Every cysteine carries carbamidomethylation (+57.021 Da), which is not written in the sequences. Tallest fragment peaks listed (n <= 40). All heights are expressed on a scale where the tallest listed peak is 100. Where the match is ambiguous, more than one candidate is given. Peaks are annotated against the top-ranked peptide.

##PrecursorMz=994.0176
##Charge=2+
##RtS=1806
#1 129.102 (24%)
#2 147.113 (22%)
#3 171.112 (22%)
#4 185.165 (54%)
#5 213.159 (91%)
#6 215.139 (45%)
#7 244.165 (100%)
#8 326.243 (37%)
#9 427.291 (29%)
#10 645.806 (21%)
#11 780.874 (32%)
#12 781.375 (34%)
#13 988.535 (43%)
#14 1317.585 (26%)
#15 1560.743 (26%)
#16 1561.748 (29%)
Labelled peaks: [(147.113, "y1+ +K"), (244.165, "y2+ +P"), (988.535, "y8+"), (1560.743, "y14+"), (780.874, "y14++"), (213.159, "b2+ +LV"), (326.243, "b3+ +I"), (427.291, "b4+ +T"), (129.102, "y1-H2O+"), (185.165, "a2+"), (215.139, "IT internal"), (781.375, "y14++ isotope"), (1561.748, "y14+ isotope")]
Match: LVITPTDGSDPYEELIPK
Estimated confidence: high, 90%
Alternative assignments: none
Mods: none | Chemical formula: C90H143N19O31 | Monoisotopic mass: 1986.0197 Da | Precursor neutral mass: 1986.021 Da

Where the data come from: Sample details: material: biological traces on historical clothing; extract: SDS-PAGE single band, trypsin digest. Proteolysis was carried out with trypsin. The mass spectrometer was Orbitrap Astral.